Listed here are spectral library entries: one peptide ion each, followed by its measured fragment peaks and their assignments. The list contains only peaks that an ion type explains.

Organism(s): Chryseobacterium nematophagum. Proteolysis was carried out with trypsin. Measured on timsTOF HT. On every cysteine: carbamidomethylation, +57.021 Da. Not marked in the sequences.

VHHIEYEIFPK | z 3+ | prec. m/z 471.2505
244.166 33 y2
293.112 25 internal EY
374.196 100 b3
380.192 24 internal HIE
391.235 60 y3
487.279 14 b4
504.320 15 y4
535.239 24 internal IEYE
588.317 28 y9^2
615.358 17 y5-18
616.325 73 b5
633.364 38 y5
656.834 48 y10^2
751.391 15 a6
779.383 19 b6
796.424 25 y6
908.429 66 b7
Confidence: very high